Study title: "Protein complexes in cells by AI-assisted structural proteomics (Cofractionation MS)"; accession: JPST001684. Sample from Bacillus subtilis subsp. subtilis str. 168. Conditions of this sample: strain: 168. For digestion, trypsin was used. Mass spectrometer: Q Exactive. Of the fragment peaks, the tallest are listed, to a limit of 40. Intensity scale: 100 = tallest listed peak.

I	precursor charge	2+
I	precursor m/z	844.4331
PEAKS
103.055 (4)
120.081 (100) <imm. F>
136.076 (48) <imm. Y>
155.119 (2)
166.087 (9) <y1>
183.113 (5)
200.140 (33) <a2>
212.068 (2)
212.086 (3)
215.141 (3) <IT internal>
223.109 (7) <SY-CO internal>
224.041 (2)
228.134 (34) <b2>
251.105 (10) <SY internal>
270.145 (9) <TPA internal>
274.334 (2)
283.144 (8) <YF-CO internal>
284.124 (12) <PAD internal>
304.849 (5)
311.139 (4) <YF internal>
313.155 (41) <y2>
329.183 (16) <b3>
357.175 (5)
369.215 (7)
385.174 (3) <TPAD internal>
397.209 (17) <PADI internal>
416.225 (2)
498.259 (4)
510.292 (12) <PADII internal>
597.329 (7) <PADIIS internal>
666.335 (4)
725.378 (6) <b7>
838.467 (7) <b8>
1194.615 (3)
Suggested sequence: NITPADIISSISYFF, 0.85
Monoisotopic mass: 1686.8505 Da
Share of listed intensity explained: 88%
Bond coverage: 6 of 14
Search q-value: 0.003
Protein match: DNA-directed RNA polymerase subunit beta (rpoB, P37870)
Position in protein: 375-389
Organism: Bacillus subtilis
Observed mass: 1686.852 Da